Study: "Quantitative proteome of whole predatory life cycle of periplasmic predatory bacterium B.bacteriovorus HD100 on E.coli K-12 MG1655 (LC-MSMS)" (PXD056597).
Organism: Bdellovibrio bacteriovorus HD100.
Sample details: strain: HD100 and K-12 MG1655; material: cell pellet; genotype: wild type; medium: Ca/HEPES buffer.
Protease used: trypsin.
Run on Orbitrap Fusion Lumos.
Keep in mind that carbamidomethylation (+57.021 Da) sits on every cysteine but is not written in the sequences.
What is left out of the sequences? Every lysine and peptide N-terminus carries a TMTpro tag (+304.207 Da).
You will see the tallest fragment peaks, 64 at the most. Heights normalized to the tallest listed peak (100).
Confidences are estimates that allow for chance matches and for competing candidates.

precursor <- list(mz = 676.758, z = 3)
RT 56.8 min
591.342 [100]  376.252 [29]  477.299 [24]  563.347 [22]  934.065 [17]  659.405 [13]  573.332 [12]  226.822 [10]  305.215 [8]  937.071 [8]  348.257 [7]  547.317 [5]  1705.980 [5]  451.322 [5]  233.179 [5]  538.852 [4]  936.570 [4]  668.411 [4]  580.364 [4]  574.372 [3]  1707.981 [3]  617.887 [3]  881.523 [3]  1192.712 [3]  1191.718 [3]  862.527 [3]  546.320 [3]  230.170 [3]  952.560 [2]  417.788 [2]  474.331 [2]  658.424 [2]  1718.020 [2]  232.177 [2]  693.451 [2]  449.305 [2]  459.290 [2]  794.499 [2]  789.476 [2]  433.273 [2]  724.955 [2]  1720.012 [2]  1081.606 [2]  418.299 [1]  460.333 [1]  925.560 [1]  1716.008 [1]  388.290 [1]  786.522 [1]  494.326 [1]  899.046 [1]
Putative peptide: PKIEASTIEK
How sure: high
Mods: only the fixed ones | Molecular formula: C73[13C]21H161N15[15N]6O26 | Explained intensity: 18% | Species: Bdellovibrio bacteriovorus | Observed mass: 2027.252 Da | Residues whose order the peaks leave open: P1-K2
Peak identities:
m/z 305.215: whole tag
m/z 417.788: b2++
m/z 451.322: y1
m/z 474.331: b3++
m/z 538.852: b4++
m/z 574.372: b5++
m/z 580.364: y2
m/z 617.887: b6++
m/z 659.405: b7-H2O++
m/z 668.411: b7++
m/z 693.451: y3
m/z 724.955: b8++
m/z 789.476: b9++
m/z 794.499: y4
m/z 881.523: y5
m/z 952.560: y6
m/z 1081.606: y7